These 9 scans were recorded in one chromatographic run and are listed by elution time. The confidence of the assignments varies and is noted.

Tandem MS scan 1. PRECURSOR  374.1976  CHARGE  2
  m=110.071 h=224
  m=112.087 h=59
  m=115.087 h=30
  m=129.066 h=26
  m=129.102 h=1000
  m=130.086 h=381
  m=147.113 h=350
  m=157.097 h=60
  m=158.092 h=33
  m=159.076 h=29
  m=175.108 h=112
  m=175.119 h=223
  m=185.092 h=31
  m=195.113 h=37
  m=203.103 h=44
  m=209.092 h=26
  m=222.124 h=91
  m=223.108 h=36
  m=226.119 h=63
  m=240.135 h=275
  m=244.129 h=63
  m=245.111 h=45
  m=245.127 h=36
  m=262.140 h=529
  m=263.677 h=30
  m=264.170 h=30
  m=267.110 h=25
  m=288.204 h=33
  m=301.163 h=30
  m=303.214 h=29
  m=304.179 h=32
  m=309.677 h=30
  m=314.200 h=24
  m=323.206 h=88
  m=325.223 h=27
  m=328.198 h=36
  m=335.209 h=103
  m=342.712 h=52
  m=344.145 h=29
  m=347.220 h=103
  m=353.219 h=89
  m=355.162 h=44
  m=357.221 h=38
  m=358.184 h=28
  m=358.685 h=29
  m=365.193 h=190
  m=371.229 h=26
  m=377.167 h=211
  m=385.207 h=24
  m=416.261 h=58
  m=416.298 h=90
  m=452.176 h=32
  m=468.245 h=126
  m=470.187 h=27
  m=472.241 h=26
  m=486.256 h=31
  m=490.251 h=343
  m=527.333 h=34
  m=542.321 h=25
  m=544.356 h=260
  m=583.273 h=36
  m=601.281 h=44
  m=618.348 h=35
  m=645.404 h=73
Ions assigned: 147.113 [y1 +K], 262.140 [y2 +D], 377.167 [y3 +D], 490.251 [y4 +I], 371.229 [b4], 486.256 [b5 +D], 601.281 [b6 +D], 129.102 [y1-H2O], 130.086 [y1-NH3], 244.129 [y2-H2O], 245.111 [y2-NH3], 472.241 [y4-H2O], 240.135 [b3-H2O], 353.219 [b4-H2O], 468.245 [b5-H2O], 583.273 [b6-H2O], 365.193 [p-H2O(2+)], 159.076 [int AS], 344.145 [int IDD]
Putative peptide: VASIDDK
Confidence in the match: 0.55
Other contenders: none of these (0.45)
Neutral mass: 746.381 Da

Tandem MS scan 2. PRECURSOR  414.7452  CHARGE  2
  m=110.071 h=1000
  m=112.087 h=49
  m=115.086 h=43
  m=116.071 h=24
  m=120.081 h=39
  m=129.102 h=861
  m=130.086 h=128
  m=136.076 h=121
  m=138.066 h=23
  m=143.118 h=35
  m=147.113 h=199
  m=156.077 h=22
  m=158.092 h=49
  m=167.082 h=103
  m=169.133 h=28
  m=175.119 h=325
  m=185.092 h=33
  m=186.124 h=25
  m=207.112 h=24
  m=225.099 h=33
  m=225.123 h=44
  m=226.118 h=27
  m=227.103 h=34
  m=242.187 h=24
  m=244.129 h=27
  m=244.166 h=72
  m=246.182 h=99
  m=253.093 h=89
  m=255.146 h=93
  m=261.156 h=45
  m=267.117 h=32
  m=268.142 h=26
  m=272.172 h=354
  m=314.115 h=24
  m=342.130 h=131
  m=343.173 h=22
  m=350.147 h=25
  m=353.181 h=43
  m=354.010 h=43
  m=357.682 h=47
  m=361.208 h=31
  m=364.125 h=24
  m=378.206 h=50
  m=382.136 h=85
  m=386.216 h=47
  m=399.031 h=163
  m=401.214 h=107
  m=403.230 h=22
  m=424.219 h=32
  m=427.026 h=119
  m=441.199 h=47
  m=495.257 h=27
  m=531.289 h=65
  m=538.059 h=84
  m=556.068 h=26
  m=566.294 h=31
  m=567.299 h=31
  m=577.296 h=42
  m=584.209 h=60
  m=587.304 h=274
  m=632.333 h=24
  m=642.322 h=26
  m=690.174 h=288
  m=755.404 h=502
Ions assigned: 147.113 [y1 +K], 246.182 [y2 +V], 361.208 [y3 +D], 587.304 [y5 +PE], 242.187 [b2 +LK], 129.102 [y1-H2O], 130.086 [y1-NH3]
Putative peptide: LKPEDVK
Confidence in the match: 0.30
Other contenders: none of these (0.70)
Neutral mass: 827.476 Da

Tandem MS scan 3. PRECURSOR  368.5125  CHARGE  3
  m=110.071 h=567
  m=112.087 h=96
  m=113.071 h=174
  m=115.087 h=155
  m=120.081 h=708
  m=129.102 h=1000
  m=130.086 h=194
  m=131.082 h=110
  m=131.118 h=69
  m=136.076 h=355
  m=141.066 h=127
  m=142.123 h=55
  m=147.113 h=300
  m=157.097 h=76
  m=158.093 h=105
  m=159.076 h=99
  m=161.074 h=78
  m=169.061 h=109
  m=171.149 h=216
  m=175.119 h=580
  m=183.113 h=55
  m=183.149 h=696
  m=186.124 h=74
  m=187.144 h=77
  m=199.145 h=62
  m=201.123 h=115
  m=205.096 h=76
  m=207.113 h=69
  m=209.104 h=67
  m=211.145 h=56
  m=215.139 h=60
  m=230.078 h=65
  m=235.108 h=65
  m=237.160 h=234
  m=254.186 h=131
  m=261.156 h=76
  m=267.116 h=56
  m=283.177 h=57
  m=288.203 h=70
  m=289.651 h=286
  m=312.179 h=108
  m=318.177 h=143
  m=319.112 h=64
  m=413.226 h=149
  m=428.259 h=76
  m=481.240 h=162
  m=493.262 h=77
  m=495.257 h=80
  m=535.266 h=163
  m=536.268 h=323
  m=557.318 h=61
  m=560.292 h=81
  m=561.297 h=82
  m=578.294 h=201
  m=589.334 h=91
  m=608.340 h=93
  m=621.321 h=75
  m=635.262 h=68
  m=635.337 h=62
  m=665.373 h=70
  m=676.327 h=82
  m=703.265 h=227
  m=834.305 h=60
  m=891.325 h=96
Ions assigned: none made
Putative peptide: no reliable match
Neutral mass: 1102.516 Da

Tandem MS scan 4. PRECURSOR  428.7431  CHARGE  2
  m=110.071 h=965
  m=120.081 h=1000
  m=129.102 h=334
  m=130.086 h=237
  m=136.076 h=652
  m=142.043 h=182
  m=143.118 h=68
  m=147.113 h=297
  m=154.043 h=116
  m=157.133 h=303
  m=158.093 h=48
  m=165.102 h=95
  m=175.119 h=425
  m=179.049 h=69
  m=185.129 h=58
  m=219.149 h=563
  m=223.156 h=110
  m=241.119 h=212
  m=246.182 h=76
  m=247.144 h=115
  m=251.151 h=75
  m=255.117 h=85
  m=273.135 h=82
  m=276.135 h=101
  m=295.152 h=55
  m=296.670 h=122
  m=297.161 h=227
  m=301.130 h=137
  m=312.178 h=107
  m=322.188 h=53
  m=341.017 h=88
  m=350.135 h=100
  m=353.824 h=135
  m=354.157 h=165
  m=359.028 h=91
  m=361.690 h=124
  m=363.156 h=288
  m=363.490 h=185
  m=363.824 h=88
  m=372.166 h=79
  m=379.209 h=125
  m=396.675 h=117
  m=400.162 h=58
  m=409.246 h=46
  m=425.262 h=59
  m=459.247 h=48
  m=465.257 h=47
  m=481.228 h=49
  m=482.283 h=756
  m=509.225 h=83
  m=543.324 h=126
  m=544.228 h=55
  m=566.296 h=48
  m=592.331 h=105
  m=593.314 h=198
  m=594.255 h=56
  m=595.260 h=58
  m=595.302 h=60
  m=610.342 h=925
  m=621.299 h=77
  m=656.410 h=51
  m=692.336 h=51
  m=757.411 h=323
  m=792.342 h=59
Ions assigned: 175.119 [y1 +R], 312.178 [y2 +H], 425.262 [y3 +I], 482.283 [y4 +G], 610.342 [y5 +Q], 757.411 [y6 +F], 379.209 [y6(2+)], 247.144 [b2 +VF], 158.093 [y1-NH3], 295.152 [y2-NH3], 465.257 [y4-NH3], 593.314 [y5-NH3], 297.161 [y5-NH3(2+)], 219.149 [a2], 223.156 [int IH-CO], 251.151 [int IH], 276.135 [int FQ], 110.071 [immonium H], 120.081 [immonium F]
Putative peptide: VFQGIHR
Confidence in the match: 0.98
Modifications: none; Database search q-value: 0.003; Neutral mass: 855.472 Da

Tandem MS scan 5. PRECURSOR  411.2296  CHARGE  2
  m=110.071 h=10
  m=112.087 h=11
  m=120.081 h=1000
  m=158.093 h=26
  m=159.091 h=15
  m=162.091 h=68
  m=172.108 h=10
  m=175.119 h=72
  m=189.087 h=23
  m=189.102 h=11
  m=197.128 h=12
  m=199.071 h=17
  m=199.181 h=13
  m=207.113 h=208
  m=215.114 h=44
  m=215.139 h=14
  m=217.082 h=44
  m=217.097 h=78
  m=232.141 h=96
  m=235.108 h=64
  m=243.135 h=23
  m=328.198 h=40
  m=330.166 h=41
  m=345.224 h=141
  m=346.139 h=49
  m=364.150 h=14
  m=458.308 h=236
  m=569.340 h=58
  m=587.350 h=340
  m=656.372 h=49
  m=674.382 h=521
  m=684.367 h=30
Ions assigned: 175.119 [y1 +R], 232.141 [y2 +G], 345.224 [y3 +L], 458.308 [y4 +L], 587.350 [y5 +E], 674.382 [y6 +S], 235.108 [b2 +FS], 364.150 [b3 +E], 158.093 [y1-NH3], 215.114 [y2-NH3], 328.198 [y3-NH3], 569.340 [y5-H2O], 656.372 [y6-H2O], 217.097 [b2-H2O], 346.139 [b3-H2O], 207.113 [a2], 189.087 [int SE-CO], 199.071 [int SE-H2O], 215.139 [int EL-CO], 217.082 [int SE], 243.135 [int EL], 330.166 [int SEL], 112.087 [immonium R-NH3], 120.081 [immonium F]
Putative peptide: FSELLGR
Confidence in the match: 0.95
Modifications: none; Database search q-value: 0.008; Neutral mass: 820.445 Da

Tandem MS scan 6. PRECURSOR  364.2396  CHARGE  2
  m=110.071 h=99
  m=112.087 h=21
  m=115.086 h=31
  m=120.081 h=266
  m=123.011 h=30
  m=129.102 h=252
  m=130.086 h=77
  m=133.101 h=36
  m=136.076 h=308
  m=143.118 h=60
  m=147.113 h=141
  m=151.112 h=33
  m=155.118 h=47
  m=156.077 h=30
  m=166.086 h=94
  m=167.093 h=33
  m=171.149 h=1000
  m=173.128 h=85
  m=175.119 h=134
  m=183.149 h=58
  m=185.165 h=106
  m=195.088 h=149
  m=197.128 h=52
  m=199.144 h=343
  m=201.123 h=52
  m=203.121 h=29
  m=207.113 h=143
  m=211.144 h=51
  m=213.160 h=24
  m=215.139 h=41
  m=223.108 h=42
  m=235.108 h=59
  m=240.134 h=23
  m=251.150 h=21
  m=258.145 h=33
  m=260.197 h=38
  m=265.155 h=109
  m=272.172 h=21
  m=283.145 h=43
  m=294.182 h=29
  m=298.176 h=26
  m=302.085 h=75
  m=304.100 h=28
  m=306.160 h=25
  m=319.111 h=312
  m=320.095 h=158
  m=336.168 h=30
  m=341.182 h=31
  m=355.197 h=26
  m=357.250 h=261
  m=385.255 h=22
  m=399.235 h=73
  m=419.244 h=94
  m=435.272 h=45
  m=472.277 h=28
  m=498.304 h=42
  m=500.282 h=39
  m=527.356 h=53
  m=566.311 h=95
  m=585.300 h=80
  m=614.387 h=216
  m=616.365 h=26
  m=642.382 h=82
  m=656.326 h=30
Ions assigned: 147.113 [y1 +K], 260.197 [y2 +L], 357.250 [y3 +P], 527.356 [y5 +GI], 614.387 [y6 +S], 201.123 [b2 +LS], 258.145 [b3 +G], 129.102 [y1-H2O], 130.086 [y1-NH3], 240.134 [b3-H2O], 173.128 [a2]
Putative peptide: LSGIPLK
Confidence in the match: 0.40
Other contenders: LSGLPLK (0.40); none of these (0.20)
The I/L forms fit the peaks equally well.
Neutral mass: 726.465 Da

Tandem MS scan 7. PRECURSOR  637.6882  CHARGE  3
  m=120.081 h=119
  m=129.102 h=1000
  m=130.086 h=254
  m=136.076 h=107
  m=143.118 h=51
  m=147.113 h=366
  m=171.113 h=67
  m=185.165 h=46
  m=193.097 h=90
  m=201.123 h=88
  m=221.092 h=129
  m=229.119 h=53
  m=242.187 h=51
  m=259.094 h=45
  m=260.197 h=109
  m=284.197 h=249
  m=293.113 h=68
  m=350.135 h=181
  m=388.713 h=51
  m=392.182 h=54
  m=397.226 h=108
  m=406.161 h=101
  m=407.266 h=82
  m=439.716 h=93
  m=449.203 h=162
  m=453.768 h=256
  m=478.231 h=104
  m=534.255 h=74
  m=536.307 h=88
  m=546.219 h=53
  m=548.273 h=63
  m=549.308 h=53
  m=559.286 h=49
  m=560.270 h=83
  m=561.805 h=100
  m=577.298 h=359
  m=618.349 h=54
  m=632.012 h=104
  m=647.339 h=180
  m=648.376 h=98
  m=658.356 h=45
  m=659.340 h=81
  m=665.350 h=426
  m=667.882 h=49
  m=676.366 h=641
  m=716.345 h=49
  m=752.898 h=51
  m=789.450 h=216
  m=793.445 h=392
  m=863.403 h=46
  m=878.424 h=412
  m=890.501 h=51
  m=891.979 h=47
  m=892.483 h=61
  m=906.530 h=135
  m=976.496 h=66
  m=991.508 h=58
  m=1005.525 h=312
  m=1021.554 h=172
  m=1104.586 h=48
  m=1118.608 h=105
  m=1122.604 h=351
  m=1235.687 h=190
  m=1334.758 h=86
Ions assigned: none made
Putative peptide: no peptide assigned
Neutral mass: 1910.043 Da

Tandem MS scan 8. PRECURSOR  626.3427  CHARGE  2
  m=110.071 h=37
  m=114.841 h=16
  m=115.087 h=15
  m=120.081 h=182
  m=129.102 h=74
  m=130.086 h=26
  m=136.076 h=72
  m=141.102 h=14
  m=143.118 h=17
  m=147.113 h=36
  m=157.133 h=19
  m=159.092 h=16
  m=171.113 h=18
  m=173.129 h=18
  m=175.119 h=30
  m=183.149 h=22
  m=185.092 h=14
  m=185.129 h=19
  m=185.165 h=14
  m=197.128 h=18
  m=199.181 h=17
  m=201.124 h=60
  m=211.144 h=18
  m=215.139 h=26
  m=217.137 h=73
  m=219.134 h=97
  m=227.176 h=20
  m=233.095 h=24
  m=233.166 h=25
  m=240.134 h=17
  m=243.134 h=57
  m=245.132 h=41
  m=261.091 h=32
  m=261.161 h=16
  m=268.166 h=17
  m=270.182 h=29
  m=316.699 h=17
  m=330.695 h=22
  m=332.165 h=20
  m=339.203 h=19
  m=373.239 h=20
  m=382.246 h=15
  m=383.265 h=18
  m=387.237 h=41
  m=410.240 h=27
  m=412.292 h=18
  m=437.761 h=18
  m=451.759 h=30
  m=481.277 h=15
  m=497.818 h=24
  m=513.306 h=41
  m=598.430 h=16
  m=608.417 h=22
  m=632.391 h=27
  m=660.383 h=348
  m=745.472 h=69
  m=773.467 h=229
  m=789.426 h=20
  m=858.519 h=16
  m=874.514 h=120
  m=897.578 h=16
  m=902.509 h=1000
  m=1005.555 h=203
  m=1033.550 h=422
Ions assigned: 219.134 [y2 +LS], 660.383 [b6], 330.695 [b6(2+)], 773.467 [b7 +I], 387.237 [b7(2+)], 902.509 [b8 +E], 451.759 [b8(2+)], 1033.550 [b9 +M], 201.124 [y2-H2O], 332.165 [y3-H2O], 632.391 [a6], 745.472 [a7], 874.514 [a8], 1005.555 [a9], 157.133 [int LA-CO], 185.129 [int LA], 215.139 [int IE-CO], 217.137 [int ML-CO], 233.095 [int EM-CO], 233.166 [int FI-CO], 243.134 [int IE], 245.132 [int ML], 261.091 [int EM], 261.161 [int FI], 120.081 [immonium F]
Putative peptide: TRLAAFIEMLS
Confidence in the match: 0.85
Other contenders: none of these (0.15)
Modifications: none; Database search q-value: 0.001; Neutral mass: 1250.671 Da

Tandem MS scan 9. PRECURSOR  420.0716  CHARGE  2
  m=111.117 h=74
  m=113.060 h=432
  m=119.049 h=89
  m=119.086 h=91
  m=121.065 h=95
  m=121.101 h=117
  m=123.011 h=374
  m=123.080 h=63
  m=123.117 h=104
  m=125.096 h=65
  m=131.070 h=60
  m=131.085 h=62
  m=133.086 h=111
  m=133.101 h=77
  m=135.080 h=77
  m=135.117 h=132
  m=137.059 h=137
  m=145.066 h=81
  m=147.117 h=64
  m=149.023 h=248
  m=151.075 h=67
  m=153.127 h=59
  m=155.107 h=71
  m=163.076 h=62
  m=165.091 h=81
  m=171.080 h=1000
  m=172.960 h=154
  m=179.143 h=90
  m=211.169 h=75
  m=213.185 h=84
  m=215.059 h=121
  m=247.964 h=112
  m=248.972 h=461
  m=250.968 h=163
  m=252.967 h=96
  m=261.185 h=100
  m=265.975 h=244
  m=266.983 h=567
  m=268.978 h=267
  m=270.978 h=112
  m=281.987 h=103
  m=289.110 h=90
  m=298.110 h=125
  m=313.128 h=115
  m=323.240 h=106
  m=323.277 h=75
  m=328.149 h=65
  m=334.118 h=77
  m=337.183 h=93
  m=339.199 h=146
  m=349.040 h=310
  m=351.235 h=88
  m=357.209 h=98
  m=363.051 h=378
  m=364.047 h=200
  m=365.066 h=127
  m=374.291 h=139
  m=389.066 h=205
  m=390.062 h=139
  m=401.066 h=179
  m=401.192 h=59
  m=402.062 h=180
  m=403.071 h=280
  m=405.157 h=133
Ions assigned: none made
Putative peptide: no confident match
Neutral mass: 838.129 Da

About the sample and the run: Proteins were proteolysed with trypsin. Instrument = Orbitrap Exploris 480; fragmentation = HCD.